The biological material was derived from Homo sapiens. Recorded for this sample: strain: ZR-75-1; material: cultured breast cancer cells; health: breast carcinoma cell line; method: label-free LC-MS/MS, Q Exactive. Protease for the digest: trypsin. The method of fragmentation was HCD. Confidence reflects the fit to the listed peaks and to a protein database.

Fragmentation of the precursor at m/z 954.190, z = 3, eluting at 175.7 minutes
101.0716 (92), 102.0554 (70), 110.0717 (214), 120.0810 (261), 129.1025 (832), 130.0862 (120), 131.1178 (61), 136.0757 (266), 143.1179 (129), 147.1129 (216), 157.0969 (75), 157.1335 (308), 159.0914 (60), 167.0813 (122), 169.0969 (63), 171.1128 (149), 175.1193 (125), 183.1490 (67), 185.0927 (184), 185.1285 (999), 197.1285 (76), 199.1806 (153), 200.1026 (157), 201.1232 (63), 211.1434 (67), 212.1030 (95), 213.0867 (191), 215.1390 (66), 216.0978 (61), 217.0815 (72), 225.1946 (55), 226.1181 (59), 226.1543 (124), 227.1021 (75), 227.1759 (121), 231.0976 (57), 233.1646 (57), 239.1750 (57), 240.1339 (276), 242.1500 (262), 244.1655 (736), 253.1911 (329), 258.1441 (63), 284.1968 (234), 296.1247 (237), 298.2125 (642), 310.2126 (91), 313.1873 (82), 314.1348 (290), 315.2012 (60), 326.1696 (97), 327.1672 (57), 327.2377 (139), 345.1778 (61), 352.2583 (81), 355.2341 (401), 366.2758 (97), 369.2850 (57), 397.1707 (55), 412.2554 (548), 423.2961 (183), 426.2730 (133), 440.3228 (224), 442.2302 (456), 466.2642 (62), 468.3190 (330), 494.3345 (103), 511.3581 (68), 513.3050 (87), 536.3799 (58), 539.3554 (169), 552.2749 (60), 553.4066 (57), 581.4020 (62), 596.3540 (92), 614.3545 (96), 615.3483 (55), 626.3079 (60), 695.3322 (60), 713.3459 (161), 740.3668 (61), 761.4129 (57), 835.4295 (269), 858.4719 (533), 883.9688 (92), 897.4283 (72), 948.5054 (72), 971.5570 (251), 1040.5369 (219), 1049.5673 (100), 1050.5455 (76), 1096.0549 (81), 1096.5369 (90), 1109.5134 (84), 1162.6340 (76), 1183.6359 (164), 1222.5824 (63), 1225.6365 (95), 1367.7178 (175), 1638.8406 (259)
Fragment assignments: 147.1129 y1+ +K; 244.1655 y2+ +P; 315.2012 y3+ +A; 412.2554 y4+ +P; 513.3050 y5+ +T; 614.3545 y6+ +T; 761.4129 y7+ +F; 858.4719 y8+ +P; 971.5570 y9+ +L; 1183.6359 y11+ +PD; 1367.7178 y13+ +PS; 1638.8406 y16+ +PSS; 883.9688 y17++ +K; 1040.5369 y20++ +PSE; 185.1285 b2+ +LA; 298.2125 b3+ +L; 468.3190 b5+ +LG; 581.4020 b6+ +L; 129.1025 y1-H2O+; 130.0862 y1-NH3+; 226.1543 y2-H2O+; 1096.0549 y21-NH3++; 157.1335 a2+; 440.3228 a5+; 553.4066 a6+; 242.1500 GLA internal; 284.1968 LLG internal; 296.1247 PSE-H2O internal; 313.1873 LAQ internal; 314.1348 PSE internal; 326.1696 PDL internal; 327.1672 SEK-H2O internal; 345.1778 SEK internal; 355.2341 ALLG internal; 397.1707 PSPD internal; 442.2302 PSEK internal; 101.0716 Imm-Q; 102.0554 Imm-E; 120.0810 Imm-F
Likeliest peptide: LALLGLAQPSEKPSSPSPDLPFTTPAPK with an M+1 precursor
Confidence in the match: good, 90%
PTMs: none
Calculated monoisotopic mass: 2858.5430 Da
Backbone bonds with an ion: 18 of 27
Protein: Cyanocobalamin reductase / alkylcobalamin dealkylase (MMACHC, Q9Y4U1)
Species: Homo sapiens
Precursor neutral mass: 2859.548 Da (M+1 peak)